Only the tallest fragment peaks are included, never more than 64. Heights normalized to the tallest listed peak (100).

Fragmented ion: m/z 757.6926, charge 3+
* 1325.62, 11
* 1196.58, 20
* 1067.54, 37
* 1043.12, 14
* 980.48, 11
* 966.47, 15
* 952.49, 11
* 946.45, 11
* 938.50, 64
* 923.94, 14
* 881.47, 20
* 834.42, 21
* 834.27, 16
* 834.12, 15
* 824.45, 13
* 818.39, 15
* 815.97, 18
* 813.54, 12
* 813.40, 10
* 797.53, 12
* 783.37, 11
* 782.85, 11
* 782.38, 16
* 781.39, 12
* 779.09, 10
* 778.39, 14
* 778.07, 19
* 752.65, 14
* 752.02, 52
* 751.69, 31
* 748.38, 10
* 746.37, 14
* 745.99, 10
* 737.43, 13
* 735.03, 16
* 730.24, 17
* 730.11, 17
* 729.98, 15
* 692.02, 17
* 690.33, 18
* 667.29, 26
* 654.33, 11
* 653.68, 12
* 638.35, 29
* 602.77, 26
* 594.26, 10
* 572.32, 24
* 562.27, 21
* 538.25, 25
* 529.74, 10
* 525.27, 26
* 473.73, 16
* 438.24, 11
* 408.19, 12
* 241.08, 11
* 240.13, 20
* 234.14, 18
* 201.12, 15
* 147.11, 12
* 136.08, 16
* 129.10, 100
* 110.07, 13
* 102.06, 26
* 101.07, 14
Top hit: KQGQ(-nh3)HQQQEEEGGSVLSGFSK (weak) / KQ(-nh3)GQHQQQEEEGGSVLSGFSK (very weak)
The peaks do not settle the modification site.
Measured neutral mass: 2270.056 Da
Peak identities (best match): 101.07: imm Q | 102.06: imm E | 110.07: imm H | 129.10: y1-H2O+ | 147.11: y1+ | 201.12: int LS | 234.14: y2+ | 240.13: b2-NH3+ | 408.19: b4-NH3+ | 438.24: y4+ | 473.73: b8++ | 525.27: y5+ | 529.74: b9-NH3++ | 538.25: b9++ | 562.27: b5+ | 594.26: b10-NH3++ | 602.77: b10++ | 638.35: y6+ | 667.29: b11++ | 690.33: b6+ | 737.43: y7+ | 751.69: precursor-H2O+++ | 752.02: precursor-NH3+++ | 782.38: y15-H2O++ | 818.39: b7+ | 824.45: y8+ | 881.47: y9+ | 923.94: y17++ | 938.50: y10+ | 946.45: b8+ | 1067.54: y11+ | 1196.58: y12+ | 1325.62: y13+

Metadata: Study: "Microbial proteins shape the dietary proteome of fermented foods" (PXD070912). Experimental condition: material: tempeh; extract: SDS lysate, S-Trap tryptic peptides. Proteins were subjected to digestion with trypsin. Precursors were fragmented using HCD; instrument: Orbitrap Exploris 480.